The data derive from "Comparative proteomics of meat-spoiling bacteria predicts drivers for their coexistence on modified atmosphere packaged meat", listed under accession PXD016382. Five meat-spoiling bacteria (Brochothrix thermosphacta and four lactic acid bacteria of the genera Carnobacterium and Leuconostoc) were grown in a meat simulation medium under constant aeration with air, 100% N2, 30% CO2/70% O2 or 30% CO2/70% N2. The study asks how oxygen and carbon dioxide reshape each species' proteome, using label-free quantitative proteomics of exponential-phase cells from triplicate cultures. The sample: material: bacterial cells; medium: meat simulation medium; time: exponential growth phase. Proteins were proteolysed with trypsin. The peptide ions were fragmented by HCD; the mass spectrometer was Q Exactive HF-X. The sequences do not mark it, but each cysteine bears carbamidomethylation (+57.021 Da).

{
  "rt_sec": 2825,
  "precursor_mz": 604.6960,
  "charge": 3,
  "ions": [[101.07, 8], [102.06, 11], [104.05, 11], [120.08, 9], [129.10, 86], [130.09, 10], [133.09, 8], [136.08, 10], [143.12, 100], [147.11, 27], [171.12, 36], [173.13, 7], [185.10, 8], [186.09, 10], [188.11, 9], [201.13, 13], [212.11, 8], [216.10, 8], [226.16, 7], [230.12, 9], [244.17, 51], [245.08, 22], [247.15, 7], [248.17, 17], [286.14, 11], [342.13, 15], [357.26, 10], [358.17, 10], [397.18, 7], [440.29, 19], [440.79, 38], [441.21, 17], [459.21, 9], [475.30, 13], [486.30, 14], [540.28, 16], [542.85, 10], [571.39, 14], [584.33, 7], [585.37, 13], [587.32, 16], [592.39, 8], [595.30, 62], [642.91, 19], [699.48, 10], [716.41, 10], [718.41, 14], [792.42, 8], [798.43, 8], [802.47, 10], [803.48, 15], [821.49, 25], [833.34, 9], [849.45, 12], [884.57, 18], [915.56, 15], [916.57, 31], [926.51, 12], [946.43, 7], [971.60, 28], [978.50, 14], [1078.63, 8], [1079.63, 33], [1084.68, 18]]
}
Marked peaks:
147.11  y1 +K
248.17  y2 +T
571.39  y5 +PLI
699.48  y6 +K
884.57  y8 +GQ
971.60  y9 +S
486.30  y9²⁺
1084.68  y10 +I
542.85  y10²⁺
592.39  y11²⁺ +V
642.91  y12²⁺ +T
821.49  y15²⁺ +DEL
171.12  b2 +AV
286.14  b3 +D
129.10  y1-H2O
130.09  y1-NH3
397.18  b4-H2O
143.12  a2
358.17  internal-DEL
459.21  internal-DELT
101.07  immonium Q
102.06  immonium E
Candidate: AVDELTVISGQKPLITK
Assignment confidence: firm, 99%
Alternative assignments: none found
Elemental formula: C81H142N20O26
Precursor error: +14.2 ppm
Intensity explained: 44%
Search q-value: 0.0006
Order not fixed by the main ion series: A1-V2, E4-L5, G10-Q11, P13-I15
Likely co-fragmented peptide: KYLDLVGLGTK/2 at m/z 603.87, with y5 475.30, y8 802.47, y9 915.56, y10 1078.63